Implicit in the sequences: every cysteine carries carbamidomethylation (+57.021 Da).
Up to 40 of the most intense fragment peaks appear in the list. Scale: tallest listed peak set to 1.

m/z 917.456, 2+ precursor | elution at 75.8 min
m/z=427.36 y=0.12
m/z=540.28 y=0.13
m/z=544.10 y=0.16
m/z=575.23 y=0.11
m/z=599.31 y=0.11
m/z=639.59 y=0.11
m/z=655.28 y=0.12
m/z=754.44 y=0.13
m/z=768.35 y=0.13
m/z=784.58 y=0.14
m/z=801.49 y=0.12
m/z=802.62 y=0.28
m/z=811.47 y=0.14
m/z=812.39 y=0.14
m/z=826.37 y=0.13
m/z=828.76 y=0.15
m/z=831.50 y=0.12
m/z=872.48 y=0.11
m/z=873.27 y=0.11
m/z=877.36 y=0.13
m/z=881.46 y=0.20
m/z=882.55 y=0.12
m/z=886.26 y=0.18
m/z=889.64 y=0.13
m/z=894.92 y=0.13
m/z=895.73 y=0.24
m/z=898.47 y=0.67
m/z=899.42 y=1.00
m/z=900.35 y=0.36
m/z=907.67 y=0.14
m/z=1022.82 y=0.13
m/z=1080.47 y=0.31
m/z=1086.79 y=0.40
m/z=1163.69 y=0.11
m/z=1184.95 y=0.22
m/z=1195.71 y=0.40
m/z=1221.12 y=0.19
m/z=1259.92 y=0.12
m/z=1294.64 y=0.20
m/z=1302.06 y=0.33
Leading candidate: IVDVLVDGGNNYNWQK
Confidence: high
Also possible: none in contention
Modifications: none
Molecular formula: C82H124N22O26
Theoretical neutral mass: 1832.9057 Da
Cleavages seen: 6 of 15
Neutral mass: 1832.897 Da
Cleavage: one end was not made by the enzyme
Residues whose order the peaks leave open: I1-V4, G9-Y12, N13-K16
Peak assignments: 1195.71: y10; 1080.47: y9; 1294.64: y11; 811.47: b8; 540.28: b5; 754.44: b7; 427.36: b4; 575.23: y4; 639.59: b6

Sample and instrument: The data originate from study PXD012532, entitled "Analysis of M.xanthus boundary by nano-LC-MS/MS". Source species: Myxococcus xanthus DK 1622. Sample details: strain: DK1622; material: colony cells from interaction zone; medium: CTT agar (1.5%); pairing: wild type with wild type (non-boundary); genotype: wild type. The protease used was trypsin. MS/MS on LTQ Orbitrap Velos, fragmentation by CID. The fragment scans are low resolution (about ±0.5 m/z).